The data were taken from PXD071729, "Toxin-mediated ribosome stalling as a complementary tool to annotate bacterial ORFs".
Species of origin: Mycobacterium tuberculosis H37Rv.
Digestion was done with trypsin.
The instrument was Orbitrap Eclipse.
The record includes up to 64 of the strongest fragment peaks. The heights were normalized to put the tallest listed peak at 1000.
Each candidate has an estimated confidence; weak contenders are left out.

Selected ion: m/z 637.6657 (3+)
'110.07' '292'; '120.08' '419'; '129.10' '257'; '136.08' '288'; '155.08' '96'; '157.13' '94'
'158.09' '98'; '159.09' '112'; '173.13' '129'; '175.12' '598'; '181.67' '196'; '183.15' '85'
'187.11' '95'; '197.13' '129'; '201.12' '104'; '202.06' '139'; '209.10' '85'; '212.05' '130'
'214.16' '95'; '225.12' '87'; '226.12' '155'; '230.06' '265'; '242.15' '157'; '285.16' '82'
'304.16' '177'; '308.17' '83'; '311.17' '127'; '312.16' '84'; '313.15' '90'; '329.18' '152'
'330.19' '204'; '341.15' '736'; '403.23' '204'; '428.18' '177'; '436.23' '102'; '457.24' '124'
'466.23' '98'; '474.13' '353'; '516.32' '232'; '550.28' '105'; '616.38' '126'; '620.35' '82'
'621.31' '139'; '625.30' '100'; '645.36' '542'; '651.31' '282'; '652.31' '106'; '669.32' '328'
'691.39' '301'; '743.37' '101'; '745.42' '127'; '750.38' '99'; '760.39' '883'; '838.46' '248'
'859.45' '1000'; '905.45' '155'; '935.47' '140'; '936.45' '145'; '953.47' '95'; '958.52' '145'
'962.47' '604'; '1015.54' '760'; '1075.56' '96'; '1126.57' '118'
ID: QLSPGADVQGVVDELVER
ID confidence: very strong, 99%
Chemical formula: C81H135N23O30 | Mass error: +0.4 ppm | Share of listed intensity explained: 58% | Bonds covered: 12 of 17 | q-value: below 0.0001 | Protein match: Probable conserved ATP-binding protein ABC transporter (Rv3197, O53343) | Residues the ladder does not order: Q1-L2, P4-D7, V8-Q9
Annotation:
155.08: int(PG)
158.09: y1-NH3
173.13: int(LS-CO)
175.12: y1
201.12: int(LS)
214.16: a2
225.12: b2-NH3
226.12: int(PGA)
242.15: b2
285.16: int(VQG)
304.16: y2
311.17: b3-H2O
312.16: b3-NH3
313.15: int(SPGA)
329.18: b3
341.15: int(PGAD)
403.23: y3
466.23: b5-NH3
516.32: y4
645.36: y5
651.31: b7-H2O
669.32: b7
750.38: b8-H2O
760.39: y6
859.45: y7
935.47: b10-H2O
936.45: b10-NH3
953.47: b10
958.52: y8
1015.54: y9
1126.57: y10-NH3